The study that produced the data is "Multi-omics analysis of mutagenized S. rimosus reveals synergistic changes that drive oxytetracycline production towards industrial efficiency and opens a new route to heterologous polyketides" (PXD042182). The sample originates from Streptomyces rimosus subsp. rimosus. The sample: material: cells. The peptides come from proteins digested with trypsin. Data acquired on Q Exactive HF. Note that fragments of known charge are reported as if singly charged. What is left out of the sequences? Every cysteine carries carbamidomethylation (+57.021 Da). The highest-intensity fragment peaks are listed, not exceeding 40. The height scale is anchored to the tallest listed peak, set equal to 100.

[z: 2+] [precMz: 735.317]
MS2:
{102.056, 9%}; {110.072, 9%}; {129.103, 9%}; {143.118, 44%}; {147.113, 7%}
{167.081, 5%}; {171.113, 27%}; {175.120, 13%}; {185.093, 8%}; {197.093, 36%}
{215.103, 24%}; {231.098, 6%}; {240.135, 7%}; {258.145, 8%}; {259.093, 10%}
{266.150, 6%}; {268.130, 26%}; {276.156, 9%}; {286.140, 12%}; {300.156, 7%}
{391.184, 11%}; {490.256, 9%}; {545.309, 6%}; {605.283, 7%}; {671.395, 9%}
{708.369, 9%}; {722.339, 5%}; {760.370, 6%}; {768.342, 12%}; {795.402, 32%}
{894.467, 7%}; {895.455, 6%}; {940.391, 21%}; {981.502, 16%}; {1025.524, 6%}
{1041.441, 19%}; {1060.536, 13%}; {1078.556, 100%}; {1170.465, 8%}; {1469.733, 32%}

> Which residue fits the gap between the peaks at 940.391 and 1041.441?
Gap of 101.050 observed, consistent with residue mass 101.048 for threonine (T).

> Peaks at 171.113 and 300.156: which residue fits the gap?
Measured gap 129.043 versus residue mass 129.043: a match to glutamate (E).

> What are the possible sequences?
GIEETGDYDVDEK 99%

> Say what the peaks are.
  147.113 y1
  276.156 y2
  391.184 y3
  490.256 y4
  605.283 y5
  768.342 y6
  940.391 y8
  1041.441 y9
  171.113 b2
  300.156 b3
  129.103 y1-18
  258.145 y2-18
  143.118 a2
  102.056 imm. E

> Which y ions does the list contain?
y1, y2, y3, y4, y5, y6, y8 and y9.

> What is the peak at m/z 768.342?
At m/z 768.342 the ion is y6, which denotes the last 6 residues (YDVDEK), charge 1+.

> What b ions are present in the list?
b2 and b3.

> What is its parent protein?
Protein translocase subunit SecA (secA, A0ABY3Z7G9), residues 255 to 267.